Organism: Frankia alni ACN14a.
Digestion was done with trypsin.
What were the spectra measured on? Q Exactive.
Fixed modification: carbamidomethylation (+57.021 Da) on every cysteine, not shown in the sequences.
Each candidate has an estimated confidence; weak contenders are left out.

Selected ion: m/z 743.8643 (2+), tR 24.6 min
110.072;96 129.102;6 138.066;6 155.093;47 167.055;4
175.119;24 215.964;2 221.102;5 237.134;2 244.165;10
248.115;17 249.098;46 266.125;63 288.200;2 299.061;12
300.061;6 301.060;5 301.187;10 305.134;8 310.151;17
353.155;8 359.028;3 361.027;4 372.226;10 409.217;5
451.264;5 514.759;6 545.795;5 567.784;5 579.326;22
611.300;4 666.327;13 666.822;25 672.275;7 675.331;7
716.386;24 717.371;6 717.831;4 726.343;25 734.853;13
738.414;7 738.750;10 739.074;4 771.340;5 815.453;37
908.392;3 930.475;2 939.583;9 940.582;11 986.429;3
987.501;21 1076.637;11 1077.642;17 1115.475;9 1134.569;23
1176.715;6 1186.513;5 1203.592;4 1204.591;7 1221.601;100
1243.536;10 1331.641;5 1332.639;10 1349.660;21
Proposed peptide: HQSFGDVHGAYIR (99%)
Mass error: +1.8 ppm | Intensity explained: 67% | Cleavages seen: 11 of 12 | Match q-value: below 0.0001 | Stretches of unproven order: G9-A10
Assigned peaks:
110.072;96 [imm. H] 129.102;6 [?] 138.066;6 [?] 155.093;47 [?] 167.055;4 [?]
175.119;24 [y_1] 215.964;2 [?] 221.102;5 [?] 237.134;2 [int(VH)] 244.165;10 [?]
248.115;17 [b_2-H2O] 249.098;46 [b_2-NH3] 266.125;63 [b_2] 288.200;2 [y_2] 299.061;12 [?]
300.061;6 [?] 301.060;5 [?] 301.187;10 [?] 305.134;8 [?] 310.151;17 [?]
353.155;8 [b_3] 359.028;3 [?] 361.027;4 [?] 372.226;10 [?] 409.217;5 [?]
451.264;5 [y_3] 514.759;6 [?] 545.795;5 [?] 567.784;5 [y_10^2] 579.326;22 [y_5]
611.300;4 [y_11^2] 666.327;13 [y_12-H2O^2] 666.822;25 [y_12-NH3^2] 672.275;7 [b_6] 675.331;7 [y_12^2]
716.386;24 [y_6] 717.371;6 [?] 717.831;4 [?] 726.343;25 [?] 734.853;13 [precursor-H2O^2]
738.414;7 [?] 738.750;10 [?] 739.074;4 [?] 771.340;5 [b_7] 815.453;37 [y_7]
908.392;3 [b_8] 930.475;2 [y_8] 939.583;9 [?] 940.582;11 [?] 986.429;3 [?]
987.501;21 [y_9] 1076.637;11 [?] 1077.642;17 [?] 1115.475;9 [?] 1134.569;23 [y_10]
1176.715;6 [?] 1186.513;5 [?] 1203.592;4 [y_11-H2O] 1204.591;7 [y_11-NH3] 1221.601;100 [y_11]
1243.536;10 [?] 1331.641;5 [y_12-H2O] 1332.639;10 [y_12-NH3] 1349.660;21 [y_12]